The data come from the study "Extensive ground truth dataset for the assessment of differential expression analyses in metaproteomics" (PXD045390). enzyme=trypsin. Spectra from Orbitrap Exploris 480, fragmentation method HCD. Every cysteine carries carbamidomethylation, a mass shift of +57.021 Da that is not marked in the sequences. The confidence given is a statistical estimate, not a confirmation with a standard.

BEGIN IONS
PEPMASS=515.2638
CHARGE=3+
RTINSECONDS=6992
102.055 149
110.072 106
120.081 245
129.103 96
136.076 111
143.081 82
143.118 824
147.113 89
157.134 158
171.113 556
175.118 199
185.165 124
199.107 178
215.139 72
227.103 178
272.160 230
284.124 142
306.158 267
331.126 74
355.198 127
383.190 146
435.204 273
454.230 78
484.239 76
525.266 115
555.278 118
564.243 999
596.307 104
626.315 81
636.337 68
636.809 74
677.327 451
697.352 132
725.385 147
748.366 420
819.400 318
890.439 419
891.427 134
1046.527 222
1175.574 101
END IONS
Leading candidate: GITPEGVAAAIEEMR (99%)
Mass error: -1.0 ppm | Share of listed intensity explained: 80% | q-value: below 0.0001 | Neutral mass: 1542.770 Da | Residues whose order the peaks leave open: G1-I2
Interpreted peaks: {"y4": 564.24, "a2": 143.12, "b2": 171.11, "y5": 677.33, "y6": 748.37, "y8": 890.44, "y7": 819.40, "y3": 435.20, "y2": 306.16, "b3": 272.16, "y10": 1046.53, "y1": 175.12, "internal-TP": 199.11, "internal-PE": 227.10, "immonium E": 102.06, "b8": 725.39, "internal-PEGV": 383.19, "internal-PEG": 284.12, "b6": 555.28, "internal-PEGVAA": 525.27, "y11": 1175.57, "internal-AA": 143.08, "internal-PEGVA": 454.23, "y12++": 636.81, "internal-IT": 215.14, "b7-H2O": 636.34}